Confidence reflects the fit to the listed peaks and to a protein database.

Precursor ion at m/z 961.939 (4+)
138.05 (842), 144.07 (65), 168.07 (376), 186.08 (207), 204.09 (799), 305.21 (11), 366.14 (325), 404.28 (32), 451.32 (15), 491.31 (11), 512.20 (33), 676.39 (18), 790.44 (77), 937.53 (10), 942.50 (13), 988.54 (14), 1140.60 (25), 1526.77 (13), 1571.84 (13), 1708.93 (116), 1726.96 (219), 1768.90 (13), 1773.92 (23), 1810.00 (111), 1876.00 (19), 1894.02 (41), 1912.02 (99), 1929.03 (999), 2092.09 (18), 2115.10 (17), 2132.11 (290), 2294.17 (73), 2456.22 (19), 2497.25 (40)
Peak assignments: none made
Leading candidate: no confident match

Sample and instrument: Sample source (organism): Rattus norvegicus. Experimental condition: material: hippocampus; time: young adult (8 weeks old at start); tmt mix: ethanol gavage and water gavage rats; fraction: 1. Protease for the digest: trypsin. Instrument: Q Exactive HF.